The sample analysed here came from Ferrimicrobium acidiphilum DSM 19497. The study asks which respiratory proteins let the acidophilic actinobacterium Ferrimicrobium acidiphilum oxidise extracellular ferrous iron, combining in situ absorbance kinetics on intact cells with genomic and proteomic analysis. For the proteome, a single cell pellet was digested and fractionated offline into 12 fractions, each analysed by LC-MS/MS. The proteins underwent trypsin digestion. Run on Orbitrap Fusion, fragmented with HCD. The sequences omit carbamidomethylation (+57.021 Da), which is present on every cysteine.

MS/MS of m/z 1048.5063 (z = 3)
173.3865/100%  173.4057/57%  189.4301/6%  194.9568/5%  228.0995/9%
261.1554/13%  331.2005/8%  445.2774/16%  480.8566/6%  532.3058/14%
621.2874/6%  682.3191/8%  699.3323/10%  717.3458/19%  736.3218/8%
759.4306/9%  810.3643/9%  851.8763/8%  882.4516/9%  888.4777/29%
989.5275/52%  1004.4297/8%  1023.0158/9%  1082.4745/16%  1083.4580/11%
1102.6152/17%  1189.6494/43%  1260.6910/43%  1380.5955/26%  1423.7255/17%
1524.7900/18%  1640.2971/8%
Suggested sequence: GSTISGDVYSDPSNPAATYASLTENLSALNK [90%]
Theoretical neutral mass: 3142.4942 Da | Precursor error: +0.9 ppm | Explained intensity: 60% | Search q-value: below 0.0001 | From protein: Lipoprotein (FEAC_17750, A0A0D8FT10) | Protein's organism: Ferrimicrobium acidiphilum | Residues whose order the peaks leave open: G1-V8, Y9-D11, P12-N14, P15-A17, N25-L26, A28-L29, N30-K31
Assignments:
261.1554: y2
445.2774: y4
532.3058: y5
759.4306: y7
888.4777: y8
989.5275: y9
1102.6152: y10
1189.6494: y11
1260.6910: y12
1423.7255: y13
1524.7900: y14
882.4516: y17++
717.3458: b8
1082.4745: b11
1380.5955: b14
1023.0158: y20-NH3++
228.0995: b3-H2O
699.3323: b8-H2O